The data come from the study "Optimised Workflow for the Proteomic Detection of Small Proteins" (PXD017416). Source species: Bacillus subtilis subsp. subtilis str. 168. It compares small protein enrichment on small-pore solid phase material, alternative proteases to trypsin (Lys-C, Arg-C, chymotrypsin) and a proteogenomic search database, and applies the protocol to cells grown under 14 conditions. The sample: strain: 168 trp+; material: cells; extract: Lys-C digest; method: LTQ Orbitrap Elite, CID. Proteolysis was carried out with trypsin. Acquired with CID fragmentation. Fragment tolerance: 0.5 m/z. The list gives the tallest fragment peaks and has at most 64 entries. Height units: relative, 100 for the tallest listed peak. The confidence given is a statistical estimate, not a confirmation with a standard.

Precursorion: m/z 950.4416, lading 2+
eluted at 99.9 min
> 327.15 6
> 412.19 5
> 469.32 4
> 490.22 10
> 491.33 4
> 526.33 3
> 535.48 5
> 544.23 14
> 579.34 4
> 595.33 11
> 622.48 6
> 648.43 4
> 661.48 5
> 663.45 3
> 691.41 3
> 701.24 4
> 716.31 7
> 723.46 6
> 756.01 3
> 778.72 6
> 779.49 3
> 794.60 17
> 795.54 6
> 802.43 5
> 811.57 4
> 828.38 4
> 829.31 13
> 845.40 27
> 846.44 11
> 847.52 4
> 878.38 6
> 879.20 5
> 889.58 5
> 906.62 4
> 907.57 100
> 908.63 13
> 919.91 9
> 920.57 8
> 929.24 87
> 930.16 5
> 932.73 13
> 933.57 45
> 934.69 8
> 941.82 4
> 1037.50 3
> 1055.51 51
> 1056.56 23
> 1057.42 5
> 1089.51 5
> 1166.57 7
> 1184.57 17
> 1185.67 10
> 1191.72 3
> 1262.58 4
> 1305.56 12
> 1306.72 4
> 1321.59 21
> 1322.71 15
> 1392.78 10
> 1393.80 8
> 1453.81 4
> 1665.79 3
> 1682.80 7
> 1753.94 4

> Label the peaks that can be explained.
595.33 y5 | 811.57 y7 | 1055.51 y9 | 1184.57 y10 | 1321.59 y11 | 661.48 y11^2 | 1392.78 y12 | 829.31 y14^2 | 878.38 y15^2 | 579.34 b5 | 716.31 b6 | 845.40 b7 | 1089.51 b9 | 1305.56 b11 | 1682.80 b14 | 1753.94 b15 | 1037.50 y9-H2O | 1166.57 y10-H2O | 327.15 b3-H2O | 490.22 b4-H2O | 491.33 b4-H2O isotope | 846.44 b7 isotope | 1056.56 y9 isotope | 1185.67 y10 isotope | 1306.72 b11 isotope | 1322.71 y11 isotope | 1393.80 y12 isotope

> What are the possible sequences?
{"[Carbamyl]-TVTYAHEPFTDFTEAK": 0.85, "other": 0.15}